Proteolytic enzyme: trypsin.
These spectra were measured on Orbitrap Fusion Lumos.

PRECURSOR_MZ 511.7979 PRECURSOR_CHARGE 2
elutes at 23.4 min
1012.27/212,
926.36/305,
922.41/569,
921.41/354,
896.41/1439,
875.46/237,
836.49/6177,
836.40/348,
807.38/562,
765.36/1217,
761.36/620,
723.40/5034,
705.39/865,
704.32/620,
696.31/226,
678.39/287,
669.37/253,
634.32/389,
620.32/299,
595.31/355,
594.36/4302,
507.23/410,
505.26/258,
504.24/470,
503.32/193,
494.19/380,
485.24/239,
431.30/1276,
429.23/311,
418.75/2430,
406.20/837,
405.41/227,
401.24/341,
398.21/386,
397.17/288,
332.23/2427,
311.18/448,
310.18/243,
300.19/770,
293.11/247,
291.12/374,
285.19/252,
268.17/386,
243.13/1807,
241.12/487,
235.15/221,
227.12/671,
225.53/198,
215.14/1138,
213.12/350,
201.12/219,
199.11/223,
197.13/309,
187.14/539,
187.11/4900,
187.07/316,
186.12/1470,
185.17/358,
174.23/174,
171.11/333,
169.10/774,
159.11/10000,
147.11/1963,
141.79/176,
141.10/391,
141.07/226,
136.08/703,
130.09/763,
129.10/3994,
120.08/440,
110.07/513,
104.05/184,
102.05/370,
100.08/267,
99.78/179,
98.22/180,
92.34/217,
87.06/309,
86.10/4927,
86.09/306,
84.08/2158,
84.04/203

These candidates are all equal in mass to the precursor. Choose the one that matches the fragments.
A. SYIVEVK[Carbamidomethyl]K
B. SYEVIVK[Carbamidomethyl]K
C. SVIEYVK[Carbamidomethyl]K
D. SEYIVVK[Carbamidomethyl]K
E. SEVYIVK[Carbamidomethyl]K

The answer is C. Matched b and y ions: 3 for A, 3 for B, 10 for C, 3 for D and 3 for E.

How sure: probable, 90%
Fragment annotation:
- a2, 159.11
- y6, 836.49
- y5, 723.40
- immonium L/I, 86.10
- b2, 187.11
- y4, 594.36
- y1-H2O, 129.10
- y6^2+, 418.75
- y2, 332.23
- immonium K-NH3, 84.08
- y1, 147.11
- internal IE, 243.13
- y3, 431.30
- internal IE-CO, 215.14
- y5-H2O, 705.39
- internal IEY, 406.20
- b2-H2O, 169.10
- b3, 300.19
- y1-NH3, 130.09
- immonium Y, 136.08
- immonium E, 102.05
- a4, 401.24
- b4, 429.23
- internal VIEY, 505.26
- internal VK[Carbamidomethyl], 285.19
- internal EY, 293.11
- immonium E-H2O, 84.04